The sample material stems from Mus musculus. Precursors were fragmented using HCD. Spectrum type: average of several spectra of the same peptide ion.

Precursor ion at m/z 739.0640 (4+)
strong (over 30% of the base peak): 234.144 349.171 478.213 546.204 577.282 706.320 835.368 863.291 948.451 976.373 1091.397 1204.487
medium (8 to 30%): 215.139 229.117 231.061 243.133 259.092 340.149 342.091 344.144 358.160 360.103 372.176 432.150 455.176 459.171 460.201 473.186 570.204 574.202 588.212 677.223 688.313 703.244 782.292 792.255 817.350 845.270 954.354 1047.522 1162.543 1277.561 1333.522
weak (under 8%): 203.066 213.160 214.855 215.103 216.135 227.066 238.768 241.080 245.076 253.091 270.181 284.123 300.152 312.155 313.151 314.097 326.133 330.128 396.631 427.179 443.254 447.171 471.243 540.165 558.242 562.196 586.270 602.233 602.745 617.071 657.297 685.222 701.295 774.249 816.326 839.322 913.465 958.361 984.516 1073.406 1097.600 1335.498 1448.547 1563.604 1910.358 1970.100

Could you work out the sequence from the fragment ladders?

From precursor m/z 739.0640 and charge 4+, the neutral mass comes to 2952.227 Da.

y series (read from the C-terminus; start 19.018, water plus a proton):
y2 234.144: +215.126 = a gap consistent with K + S
y3 349.171: +115.027 = D
y4 478.213: +129.042 = E
y5 577.282: +99.069 = V
y6 706.320: +129.038 = E
y7 835.368: +129.048 = E
y8 948.451: +113.083 = L/I
y9 1047.522: +99.071 = V
y10 1162.543: +115.021 = D
y11 1277.561: +115.018 = D
Spacing between the final y ion and MH+: 1675.67 = a gap, not read here

Stepping through the b ions from the N-terminus, beginning from a proton (1.007):
b2 253.091: +252.084 = a gap consistent with D + H
b4 447.171: +194.080 = a gap consistent with G + H
b5 562.196: +115.025 = D
b6 677.223: +115.027 = D
b7 792.255: +115.032 = D
b8 863.291: +71.036 = A
b9 976.373: +113.082 = L/I
b10 1091.397: +115.024 = D
b11 1204.487: +113.090 = L/I
b12 1333.522: +129.035 = E
b13 1448.547: +115.025 = D

Across the two ladders, b 1448.547 to the complement of y 1277.561: 228.13 = a gap, not read here

Sequence with mass gaps: (252.084 Da)(194.080 Da)DDDALDLED(228.13 Da)DDVLEEVED(215.126 Da). Read L as L or I.

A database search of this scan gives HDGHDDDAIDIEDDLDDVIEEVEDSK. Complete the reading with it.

Gap 252.084 -> HD (252.086)
Gap 194.080 -> GH (194.080)
Gap 228.13 -> DL (228.111)
Gap 215.126 -> SK (215.127)
Total: 2952.227 Da calculated, 2952.227 Da from the precursor.

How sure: confident
Fragment assignments: 203.066 (internal-DS), 213.160 (internal-VI), 215.103 (internal-DV), 215.139 (internal-IE-CO), 216.135 (y2-H2O), 227.066 (internal-ED-H2O), 229.117 (internal-ID), 231.061 (internal-DD), 234.144 (y2), 241.080 (internal-EE-H2O), 243.133 (internal-IE), 245.076 (internal-ED), 253.091 (b2), 259.092 (internal-EE), 300.152 (internal-DAI), 326.133 (b9^3), 330.128 (internal-DDV), 340.149 (internal-DIE-H2O), 342.091 (internal-EDD-H2O), 344.144 (internal-DDL), 349.171 (y3), 358.160 (internal-DIE), 360.103 (internal-EDD), 372.176 (internal-IEE), 396.631 (b7^2), 432.150 (b8^2), 447.171 (b4), 459.171 (internal-DDLD), 460.201 (y4-H2O), 471.243 (internal-IDIE), 473.186 (internal-DIED), 478.213 (y4), 546.204 (b10^2), 562.196 (b5), 577.282 (y5), 602.745 (b11^2), 677.223 (b6), 688.313 (y6-H2O), 706.320 (y6), 774.249 (b7-H2O), 782.292 (b14^2), 792.255 (b7), 817.350 (y7-H2O), 835.368 (y7), 845.270 (b8-H2O), 863.291 (b8), 948.451 (y8), 958.361 (b9-H2O), 976.373 (b9), 1047.522 (y9), 1073.406 (b10-H2O), 1091.397 (b10), 1162.543 (y10), 1204.487 (b11), 1277.561 (y11), 1333.522 (b12), 1448.547 (b13), 1563.604 (b14)